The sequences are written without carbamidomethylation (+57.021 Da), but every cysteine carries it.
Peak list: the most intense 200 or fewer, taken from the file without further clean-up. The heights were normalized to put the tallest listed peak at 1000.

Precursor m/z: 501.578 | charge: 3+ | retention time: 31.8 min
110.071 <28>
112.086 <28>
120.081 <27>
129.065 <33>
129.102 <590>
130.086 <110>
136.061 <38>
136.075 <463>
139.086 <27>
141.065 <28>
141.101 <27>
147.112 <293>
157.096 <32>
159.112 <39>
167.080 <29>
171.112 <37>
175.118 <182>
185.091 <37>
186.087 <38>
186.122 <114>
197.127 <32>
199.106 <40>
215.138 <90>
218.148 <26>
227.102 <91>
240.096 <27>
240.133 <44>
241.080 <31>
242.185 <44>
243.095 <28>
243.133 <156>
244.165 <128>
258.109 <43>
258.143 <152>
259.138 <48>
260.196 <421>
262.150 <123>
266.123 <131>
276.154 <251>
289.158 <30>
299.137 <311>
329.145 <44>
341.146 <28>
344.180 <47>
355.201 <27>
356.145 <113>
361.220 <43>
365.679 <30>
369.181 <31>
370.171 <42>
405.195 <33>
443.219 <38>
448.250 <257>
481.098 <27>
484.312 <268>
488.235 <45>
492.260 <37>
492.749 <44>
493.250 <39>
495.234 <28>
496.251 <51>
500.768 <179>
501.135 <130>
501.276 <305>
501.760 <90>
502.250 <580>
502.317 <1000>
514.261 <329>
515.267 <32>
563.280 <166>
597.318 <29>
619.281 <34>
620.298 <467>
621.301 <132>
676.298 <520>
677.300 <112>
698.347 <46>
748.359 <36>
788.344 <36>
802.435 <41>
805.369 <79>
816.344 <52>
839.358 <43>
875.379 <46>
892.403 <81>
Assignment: GKADAAPSGQGDSVSR - secure
Mods: none | Intensity explained: 25% | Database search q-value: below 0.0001 | Taxon: Macaca mulatta | Measured neutral mass: 1501.712 Da | Order taken from the database: G1-K2, A3-A5
Assignments: 112.086 immonium R-NH3 | 120.081 b3-H2O^2 | 175.118 y1 | 186.122 b2 | 240.133 b3-NH3 | 258.109 internal-ADA | 262.150 y2 | 329.145 internal-ADAA | 361.220 y3 | 365.679 y7-H2O^2 | 369.181 b9-H2O^2 | 370.171 internal-PSGQ | 443.219 b5 | 448.250 y4 | 495.234 y10^2 | 496.251 b6-H2O | 514.261 b6 | 515.267 b6 13C | 563.280 y5 | 620.298 y6 | 621.301 y6 13C | 698.347 b8 | 748.359 y7 | 788.344 y8-NH3 | 805.369 y8 | 875.379 y9-NH3 | 892.403 y9

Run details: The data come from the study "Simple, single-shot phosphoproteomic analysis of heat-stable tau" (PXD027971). Organisms in this study: Macaca mulatta and Rattus norvegicus. The study develops an antibody-free, single-shot LC-MS/MS method to profile phosphorylation across the whole heat-stable tau protein, first in young versus aged rat frontal cortex and then in rhesus macaque prefrontal cortex. Macaques of different ages, young (<18 years) and aged (>18 years), including an aged animal with known low tau phosphorylation, were analysed. Each sample was run as total lysate and after TiO2 phosphopeptide enrichment, using either DTT or TCEP reduction. Sample conditions: material: dorsolateral prefrontal cortex; time: 28.6 years of age; age group: aged; extract: heat-stable fraction, total lysate (unenriched). Enzyme used for proteolysis: trypsin. Data acquired on Q Exactive.